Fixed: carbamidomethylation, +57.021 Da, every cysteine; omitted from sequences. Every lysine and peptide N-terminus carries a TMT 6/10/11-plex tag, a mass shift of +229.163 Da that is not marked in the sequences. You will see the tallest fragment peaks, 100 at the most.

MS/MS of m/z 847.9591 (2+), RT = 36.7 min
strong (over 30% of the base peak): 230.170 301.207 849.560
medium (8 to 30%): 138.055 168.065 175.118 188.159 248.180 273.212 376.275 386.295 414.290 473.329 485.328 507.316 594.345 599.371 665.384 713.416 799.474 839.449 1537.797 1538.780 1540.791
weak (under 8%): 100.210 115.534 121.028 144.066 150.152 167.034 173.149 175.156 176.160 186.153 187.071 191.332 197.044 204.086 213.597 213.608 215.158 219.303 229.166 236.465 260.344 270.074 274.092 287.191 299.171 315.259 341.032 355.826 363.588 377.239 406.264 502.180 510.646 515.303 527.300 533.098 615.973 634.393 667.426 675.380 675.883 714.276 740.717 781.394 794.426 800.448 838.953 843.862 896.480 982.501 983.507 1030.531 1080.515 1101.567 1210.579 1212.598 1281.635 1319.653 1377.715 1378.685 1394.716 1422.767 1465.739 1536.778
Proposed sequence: ALANNSTEASMK (0.99)
Calculated mass: 1693.9075 Da; Error: -2.3 ppm; Intensity explained: 50%; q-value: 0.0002; From protein: Rap1 GTPase-GDP dissociation stimulator 1 (RAP1GDS1, A0A669BG72); Position in protein: 37-48; Taxon: Oreochromis niloticus; Precursor neutral mass: 1693.904 Da
Peak labels:
230.17: tag ion
301.21: b1
414.29: b2
376.28: y1
839.45: precursor-NH3++
273.21: a1
665.38: y4
485.33: b3
594.35: y3
599.37: b4
386.30: a2
713.42: b5
507.32: y2
1030.53: b8
1101.57: b9
1394.72: y11
1210.58: y9
800.45: b6
1281.64: y10
794.43: y5
983.51: y7 isotope
1319.65: b11
838.95: precursor-H2O++
982.50: y7
299.17: internal LAN

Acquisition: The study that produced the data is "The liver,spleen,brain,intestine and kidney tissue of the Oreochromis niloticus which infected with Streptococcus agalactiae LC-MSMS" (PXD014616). Sampled organism(s): Oreochromis niloticus niloticus. Sample conditions: fraction: 10. Cleaved with trypsin. The instrument was Q Exactive, and the fragmentation method was HCD.